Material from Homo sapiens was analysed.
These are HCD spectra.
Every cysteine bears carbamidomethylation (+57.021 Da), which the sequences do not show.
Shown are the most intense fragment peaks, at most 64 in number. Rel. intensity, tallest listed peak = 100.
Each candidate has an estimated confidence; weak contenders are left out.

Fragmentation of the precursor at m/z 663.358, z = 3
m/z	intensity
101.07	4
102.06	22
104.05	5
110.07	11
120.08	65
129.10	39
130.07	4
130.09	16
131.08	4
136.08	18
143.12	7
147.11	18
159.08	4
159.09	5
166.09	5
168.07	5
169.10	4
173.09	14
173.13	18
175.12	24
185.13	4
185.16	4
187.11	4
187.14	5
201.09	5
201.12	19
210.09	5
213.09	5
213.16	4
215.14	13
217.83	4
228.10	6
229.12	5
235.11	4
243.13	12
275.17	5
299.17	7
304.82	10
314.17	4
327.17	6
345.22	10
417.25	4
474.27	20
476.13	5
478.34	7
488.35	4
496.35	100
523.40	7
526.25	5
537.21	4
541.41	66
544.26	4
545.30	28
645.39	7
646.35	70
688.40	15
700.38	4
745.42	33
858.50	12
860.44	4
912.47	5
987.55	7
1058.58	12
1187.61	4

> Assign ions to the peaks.
y_1 +R 175.12, y_3 +AV 345.22, y_4 +E 474.27, y_5 +A 545.30, y_6 +T 646.35, y_7 +V 745.42, y_8 +L 858.50, y_9 +E 987.55, y_10 +A 1058.58, y_11 +E 1187.61, b_2 +AS 159.08, b_7 700.38, b_3-H2O 228.10, b_4-H2O 327.17, b_9-H2O 912.47, a_2 131.08, internal AEL 314.17, immonium E 102.06

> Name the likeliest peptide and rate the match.
ASSVLELTEAELVTAEAVR
Chance of being right: 99%
Alternatives: none found

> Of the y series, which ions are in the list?
y1, y3, y4, y5, y6, y7, y8, y9, y10 and y11.